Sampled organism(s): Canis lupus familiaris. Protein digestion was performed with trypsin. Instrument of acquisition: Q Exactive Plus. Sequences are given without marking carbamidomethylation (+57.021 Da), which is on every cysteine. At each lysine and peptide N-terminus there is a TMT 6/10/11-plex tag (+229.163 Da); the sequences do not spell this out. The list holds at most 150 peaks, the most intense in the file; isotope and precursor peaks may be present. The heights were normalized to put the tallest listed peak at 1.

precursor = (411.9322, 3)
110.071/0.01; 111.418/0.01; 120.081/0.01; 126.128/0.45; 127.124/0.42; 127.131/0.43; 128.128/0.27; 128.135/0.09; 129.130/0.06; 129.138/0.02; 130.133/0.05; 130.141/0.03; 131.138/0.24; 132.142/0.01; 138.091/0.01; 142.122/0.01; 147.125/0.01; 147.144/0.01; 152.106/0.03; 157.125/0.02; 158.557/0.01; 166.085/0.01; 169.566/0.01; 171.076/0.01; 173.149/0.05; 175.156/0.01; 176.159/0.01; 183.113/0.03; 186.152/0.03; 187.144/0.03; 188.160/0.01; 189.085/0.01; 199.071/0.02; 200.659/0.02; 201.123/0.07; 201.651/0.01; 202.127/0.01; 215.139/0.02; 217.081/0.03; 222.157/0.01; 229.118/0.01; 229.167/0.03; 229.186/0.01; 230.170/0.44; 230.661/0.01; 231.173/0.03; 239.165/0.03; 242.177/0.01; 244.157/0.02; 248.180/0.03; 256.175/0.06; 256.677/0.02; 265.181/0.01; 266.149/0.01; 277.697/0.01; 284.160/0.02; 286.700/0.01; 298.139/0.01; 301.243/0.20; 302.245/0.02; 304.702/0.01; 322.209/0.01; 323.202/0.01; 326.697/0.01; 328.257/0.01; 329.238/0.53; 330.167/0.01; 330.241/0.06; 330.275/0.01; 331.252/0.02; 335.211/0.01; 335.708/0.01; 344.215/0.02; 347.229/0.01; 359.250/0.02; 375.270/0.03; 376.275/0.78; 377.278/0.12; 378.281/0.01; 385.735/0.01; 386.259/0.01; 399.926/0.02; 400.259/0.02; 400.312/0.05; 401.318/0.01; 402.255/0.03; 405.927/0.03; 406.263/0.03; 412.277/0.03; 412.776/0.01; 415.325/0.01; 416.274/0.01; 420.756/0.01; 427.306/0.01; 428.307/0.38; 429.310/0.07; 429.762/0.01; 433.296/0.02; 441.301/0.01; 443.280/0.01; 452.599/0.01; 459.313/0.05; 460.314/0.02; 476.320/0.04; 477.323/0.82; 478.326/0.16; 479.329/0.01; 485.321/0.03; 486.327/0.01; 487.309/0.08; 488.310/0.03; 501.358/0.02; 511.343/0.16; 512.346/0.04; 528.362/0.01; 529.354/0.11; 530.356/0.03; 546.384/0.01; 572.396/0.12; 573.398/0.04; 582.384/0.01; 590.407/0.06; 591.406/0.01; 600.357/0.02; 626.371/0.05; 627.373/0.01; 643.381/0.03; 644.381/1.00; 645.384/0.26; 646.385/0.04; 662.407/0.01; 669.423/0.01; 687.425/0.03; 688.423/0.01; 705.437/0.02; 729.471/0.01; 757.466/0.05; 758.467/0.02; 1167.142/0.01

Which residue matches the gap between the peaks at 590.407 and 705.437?
Spacing 115.030 -> aspartate (D), residue mass 115.027.

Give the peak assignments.
126.128 tag reporter; 127.124 tag reporter; 127.131 tag reporter; 128.128 tag reporter; 128.135 tag reporter; 129.130 tag reporter; 129.138 tag reporter; 130.133 tag reporter; 130.141 tag reporter; 131.138 tag reporter; 132.142 tag reporter isotope; 183.113 int(VT-H2O); 187.144 int(LT-CO); 189.085 int(TD-CO); 199.071 int(TD-H2O); 201.123 int(VT); 202.127 int(VT) isotope; 215.139 int(LT); 217.081 int(TD); 229.118 int(DL); 230.170 whole tag; 231.173 whole tag isotope; 239.165 y2++; 286.700 y3-H2O++; 301.243 a1; 302.245 a1 isotope; 329.238 b1; 330.167 int(TDL); 330.241 b1 isotope; 344.215 y4-H2O++; 359.250 y1-NH3; 376.275 y1; 377.278 y1 isotope; 378.281 y1 2nd isotope; 400.312 a2; 401.318 a2 isotope; 405.927 prec-H2O+++; 406.263 prec-H2O+++ isotope; 428.307 b2; 429.310 b2 isotope; 459.313 y2-H2O; 460.314 y2-H2O isotope; 477.323 y2; 478.326 y2 isotope; 479.329 y2 2nd isotope; 501.358 a3; 511.343 b3-H2O; 512.346 b3-H2O isotope; 529.354 b3; 530.356 b3 isotope; 572.396 y3-H2O; 573.398 y3-H2O isotope; 590.407 y3; 591.406 y3 isotope; 626.371 b4-H2O; 627.373 b4-H2O isotope; 644.381 b4; 645.384 b4 isotope; 646.385 b4 2nd isotope; 687.425 y4-H2O; 688.423 y4-H2O isotope; 705.437 y4; 729.471 a5; 757.466 b5; 758.467 b5 isotope

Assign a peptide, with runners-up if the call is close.
VVTDLTK
Confidence: high

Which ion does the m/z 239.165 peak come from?
The identity of the m/z 239.165 peak is y2++: the last 2 residues (TK), charge 2+.

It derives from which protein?
Albumin (ALB, P49822), residues 258 to 264.

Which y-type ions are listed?
y1, y2, y3 and y4.

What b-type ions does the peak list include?
b1, b2, b3, b4 and b5.